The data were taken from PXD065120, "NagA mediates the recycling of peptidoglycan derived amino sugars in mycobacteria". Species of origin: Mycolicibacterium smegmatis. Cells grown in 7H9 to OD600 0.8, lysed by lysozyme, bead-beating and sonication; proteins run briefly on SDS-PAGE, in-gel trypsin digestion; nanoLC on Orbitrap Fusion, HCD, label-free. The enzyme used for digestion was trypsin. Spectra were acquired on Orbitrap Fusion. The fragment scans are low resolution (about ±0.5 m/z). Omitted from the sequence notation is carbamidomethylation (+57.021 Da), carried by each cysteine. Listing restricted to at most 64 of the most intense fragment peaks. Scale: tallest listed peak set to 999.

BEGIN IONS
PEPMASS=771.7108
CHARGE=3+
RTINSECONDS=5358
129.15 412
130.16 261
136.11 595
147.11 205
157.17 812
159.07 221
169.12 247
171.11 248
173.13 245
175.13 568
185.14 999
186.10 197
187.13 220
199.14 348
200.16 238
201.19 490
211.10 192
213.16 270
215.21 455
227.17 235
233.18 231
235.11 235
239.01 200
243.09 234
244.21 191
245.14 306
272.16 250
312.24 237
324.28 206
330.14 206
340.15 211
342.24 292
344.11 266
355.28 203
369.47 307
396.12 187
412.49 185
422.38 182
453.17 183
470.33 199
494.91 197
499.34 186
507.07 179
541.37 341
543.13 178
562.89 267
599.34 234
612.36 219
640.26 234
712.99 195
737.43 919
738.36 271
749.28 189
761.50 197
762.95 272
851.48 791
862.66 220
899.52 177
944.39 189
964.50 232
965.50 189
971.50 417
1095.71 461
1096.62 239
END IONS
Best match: ALAEEFDVDEVMINPVASAHR, firm, 99%
Mods: none
Precursor error: -0.1 ppm
Share of listed intensity explained: 35%
Bond coverage: 10 of 20
Protein: Luciferase-like monooxygenase (MSMEI_4902, I7GDC7)
Residues: 307-327
Protein's organism: Mycolicibacterium smegmatis
Neutral mass: 2312.111 Da
Order not shown by the fragments: A1-L2, A3-V11, S18-A19
Fragment matches:
| m/z | ion |
|---|---|
| 157.17 | a2+ or y1-H2O+ |
| 175.13 | y1+ |
| 185.14 | b2+ |
| 312.24 | y2+ |
| 369.47 | y7++ |
| 470.33 | y4+ |
| 541.37 | y5+ |
| 640.26 | y6+ |
| 737.43 | y7+ |
| 738.36 | y7+ isotope |
| 851.48 | y8+ |
| 964.50 | y9+ |
| 1095.71 | y10+ |
| 1096.62 | y10+ isotope |